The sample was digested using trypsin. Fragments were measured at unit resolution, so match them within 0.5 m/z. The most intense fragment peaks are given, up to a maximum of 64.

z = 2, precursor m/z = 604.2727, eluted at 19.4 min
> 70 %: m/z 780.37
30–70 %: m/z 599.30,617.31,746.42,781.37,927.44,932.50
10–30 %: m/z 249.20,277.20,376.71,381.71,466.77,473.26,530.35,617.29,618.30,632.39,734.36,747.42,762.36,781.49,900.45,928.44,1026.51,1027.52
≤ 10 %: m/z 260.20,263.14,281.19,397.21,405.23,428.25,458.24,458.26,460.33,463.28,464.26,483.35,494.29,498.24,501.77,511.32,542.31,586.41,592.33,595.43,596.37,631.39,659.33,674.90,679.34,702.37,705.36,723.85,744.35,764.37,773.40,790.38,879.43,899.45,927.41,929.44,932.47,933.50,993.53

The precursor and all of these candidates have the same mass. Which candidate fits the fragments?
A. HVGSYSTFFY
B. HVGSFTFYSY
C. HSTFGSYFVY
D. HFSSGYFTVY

C
Count of matched b and y ions: 3 for A, 1 for B, 9 for C and 6 for D.

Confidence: 99%
Assignments:
281.19	y2
428.25	y3
473.26	b4
530.35	b5
617.31	b6
780.37	b7
927.44	b8
1026.51	b9
263.14	y2-H2O
599.30	b6-H2O
762.36	b7-H2O
899.45	a8
595.43	parent-H2O++
618.30	b6 13C
781.37	b7 13C
928.44	b8 13C
1027.52	b9 13C